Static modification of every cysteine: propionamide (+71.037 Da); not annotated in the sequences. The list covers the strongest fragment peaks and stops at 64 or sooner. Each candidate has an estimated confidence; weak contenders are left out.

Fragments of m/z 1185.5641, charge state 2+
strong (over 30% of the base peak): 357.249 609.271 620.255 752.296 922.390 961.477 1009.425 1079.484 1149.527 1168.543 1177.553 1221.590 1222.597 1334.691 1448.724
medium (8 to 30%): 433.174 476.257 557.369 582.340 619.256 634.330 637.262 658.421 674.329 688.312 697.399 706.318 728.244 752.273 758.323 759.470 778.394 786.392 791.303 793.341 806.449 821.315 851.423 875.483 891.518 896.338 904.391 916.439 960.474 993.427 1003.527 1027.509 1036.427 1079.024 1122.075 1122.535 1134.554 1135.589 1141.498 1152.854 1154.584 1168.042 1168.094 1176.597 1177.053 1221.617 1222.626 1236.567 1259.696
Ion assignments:
357.249	y3+
557.369	y5+
658.421	y6+
759.470	y7+
1003.527	y9+
1134.554	y10+
1221.590	y11+
1334.691	y12+
1448.724	y13+
960.474	y17++
637.262	b5+
752.296	b6+
922.390	b8+
1036.427	b9+
1149.527	b10+
1236.567	b11+
433.174	b4-H2O+
619.256	b5-H2O+
791.303	b7-H2O+
904.391	b8-H2O+
609.271	a5+
1177.053	parent-NH3++
1177.553	parent-NH3++ isotope
1222.597	y11+ isotope
Ranking: {"TDFSWDGINLSMEDTTSILPK": 0.99}
Modifications: none
Elemental formula: C104H160N24O37S
Calculated monoisotopic mass: 2369.1097 Da
Mass error: +1.7 ppm
From protein: Protein FAM131B (FAM131B, Q86XD5)
Species: Homo sapiens
Order not shown by the fragments: T1-S4, G7-I8, E13-D14, S17-I18, L19-K21

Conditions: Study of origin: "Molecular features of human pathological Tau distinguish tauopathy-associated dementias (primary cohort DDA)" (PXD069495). Sample species: Homo sapiens. Sample details: material: cerebral cortex; clinical group: chronic traumatic encephalopathy; extract: sarkosyl-insoluble fraction. Protease for the digest: trypsin. The peptides were measured on timsTOF Pro.